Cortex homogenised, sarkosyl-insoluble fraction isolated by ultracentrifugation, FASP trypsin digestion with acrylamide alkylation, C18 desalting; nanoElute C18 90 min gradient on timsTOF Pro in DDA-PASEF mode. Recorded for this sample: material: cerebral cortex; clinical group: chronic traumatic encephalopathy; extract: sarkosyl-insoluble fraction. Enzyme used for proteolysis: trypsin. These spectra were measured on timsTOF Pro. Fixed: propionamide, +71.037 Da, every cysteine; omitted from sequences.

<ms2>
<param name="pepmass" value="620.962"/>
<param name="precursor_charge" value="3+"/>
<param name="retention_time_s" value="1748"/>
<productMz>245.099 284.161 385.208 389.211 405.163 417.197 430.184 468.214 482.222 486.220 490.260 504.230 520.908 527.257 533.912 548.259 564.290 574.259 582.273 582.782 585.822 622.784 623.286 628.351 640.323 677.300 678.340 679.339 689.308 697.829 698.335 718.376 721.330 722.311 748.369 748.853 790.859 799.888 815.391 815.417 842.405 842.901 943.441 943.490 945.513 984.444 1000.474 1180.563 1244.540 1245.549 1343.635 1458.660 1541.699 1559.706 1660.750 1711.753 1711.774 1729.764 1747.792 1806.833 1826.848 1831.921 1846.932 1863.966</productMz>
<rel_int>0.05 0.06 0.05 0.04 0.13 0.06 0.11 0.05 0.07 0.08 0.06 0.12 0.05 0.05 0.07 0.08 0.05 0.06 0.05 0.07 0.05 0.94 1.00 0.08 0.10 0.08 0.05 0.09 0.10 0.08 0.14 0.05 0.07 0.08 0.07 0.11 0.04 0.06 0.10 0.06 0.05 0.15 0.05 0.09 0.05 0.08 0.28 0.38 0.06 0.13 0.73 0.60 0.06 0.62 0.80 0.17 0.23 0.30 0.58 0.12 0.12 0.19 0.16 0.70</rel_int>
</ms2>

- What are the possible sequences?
  ISTTDVPM[+15.9949]GQHNFQNR (confidence 0.99)

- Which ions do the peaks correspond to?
  b3-H2O 284.161, b4-H2O 385.208, internal STTD 405.163, internal TTDV 417.197, y4 564.290, y9++ 574.259, y10++ 622.784, y10++ 13C 623.286, y5 678.340, y6 815.391, y7 943.441, y8 1000.474, y10-CH4SO 1180.563, y11 1343.635, y12 1458.660, y13-H2O 1541.699, y13 1559.706, y14 1660.750, y15-H2O 1729.764, y15 1747.792

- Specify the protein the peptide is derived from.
  Adenylate cyclase type 2 (ADCY2, Q08462), residues 523 to 538.